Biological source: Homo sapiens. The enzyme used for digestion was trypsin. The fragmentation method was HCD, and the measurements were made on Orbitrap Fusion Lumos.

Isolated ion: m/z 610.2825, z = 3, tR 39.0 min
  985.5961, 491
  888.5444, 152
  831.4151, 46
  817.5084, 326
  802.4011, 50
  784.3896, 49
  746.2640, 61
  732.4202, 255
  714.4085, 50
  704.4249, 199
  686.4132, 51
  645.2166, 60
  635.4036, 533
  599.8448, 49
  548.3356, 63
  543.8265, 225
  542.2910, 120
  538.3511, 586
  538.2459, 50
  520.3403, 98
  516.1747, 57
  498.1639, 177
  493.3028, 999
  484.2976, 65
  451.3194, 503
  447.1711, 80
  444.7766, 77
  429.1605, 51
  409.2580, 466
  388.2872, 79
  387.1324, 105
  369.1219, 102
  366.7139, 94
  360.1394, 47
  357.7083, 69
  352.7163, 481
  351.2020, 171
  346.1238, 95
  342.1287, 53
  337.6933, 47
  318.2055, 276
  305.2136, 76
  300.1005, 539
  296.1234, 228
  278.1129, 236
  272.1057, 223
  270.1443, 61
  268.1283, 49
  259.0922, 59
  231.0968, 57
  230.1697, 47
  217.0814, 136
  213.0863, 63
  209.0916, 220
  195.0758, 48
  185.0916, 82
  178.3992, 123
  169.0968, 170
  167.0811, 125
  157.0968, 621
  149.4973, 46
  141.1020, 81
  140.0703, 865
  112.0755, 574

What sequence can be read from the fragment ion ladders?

The precursor has m/z 610.2825 and charge 3+, which gives a neutral mass of 1827.826 Da.

y-ion ladder, read starting at the C-terminus, from H2O plus a proton (19.018):
y1 451.3194: +432.3016 = K(+304.21)
y2 538.3511: +87.0317 = S
y3 635.4036: +97.0525 = P
y4 802.4011: +166.9975 = S(+79.97)
Between the last y ion and the whole peptide (MH+): 1026.43 = a stretch of undetermined residues

b series from the N-terminal end, starting value H+ (1.007):
b1 140.0703: +139.0630 = P with the terminal +42.01
b2 300.1005: +160.0302 = C(+57.02)
b3 387.1324: +87.0319 = S
b4 516.1747: +129.0423 = E
b5 645.2166: +129.0419 = E
b6 746.2640: +101.0474 = T

The complement of y 802.4011 lies 281.18 from b 746.2640: a stretch of undetermined residues

So far the sequence reads (+42.01)-PC(+57.02)SEET(281.18 Da)S(+79.97)PSK(+304.21), with masses in place of the unread parts.

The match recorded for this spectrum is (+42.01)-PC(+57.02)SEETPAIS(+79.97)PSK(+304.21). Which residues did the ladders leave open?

PAI accounts for the 281.18 gap (calc. 281.174).
Whole peptide: calculated 1827.829 Da, measured 1827.826.

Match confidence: confident, 99%
Peak identities:
m/z 451.3194: y1
m/z 538.3511: y2
m/z 635.4036: y3
m/z 318.2055: y3++
m/z 802.4011: y4
m/z 542.2910: y7++
m/z 140.0703: b1
m/z 300.1005: b2
m/z 387.1324: b3
m/z 516.1747: b4
m/z 645.2166: b5
m/z 746.2640: b6
m/z 520.3403: y2-H2O
m/z 704.4249: y4-H3PO4
m/z 784.3896: y4-H2O
m/z 352.7163: y4-H3PO4++
m/z 817.5084: y5-H3PO4
m/z 409.2580: y5-H3PO4++
m/z 888.5444: y6-H3PO4
m/z 444.7766: y6-H3PO4++
m/z 985.5961: y7-H3PO4
m/z 493.3028: y7-H3PO4++
m/z 543.8265: y8-H3PO4++
m/z 369.1219: b3-H2O
m/z 498.1639: b4-H2O
m/z 112.0755: a1
m/z 272.1057: a2
m/z 141.1020: internal PA-CO
m/z 157.0968: internal PS-CO
m/z 167.0811: internal PS-H2O
m/z 169.0968: internal PA
m/z 185.0916: internal PS
m/z 213.0863: internal ET-H2O
m/z 217.0814: internal SE
m/z 231.0968: internal ET
m/z 259.0922: internal EE
m/z 270.1443: internal TPA
m/z 342.1287: internal EET-H2O
m/z 346.1238: internal SEE
m/z 360.1394: internal EET
m/z 447.1711: internal SEET
m/z 305.2136: tag ion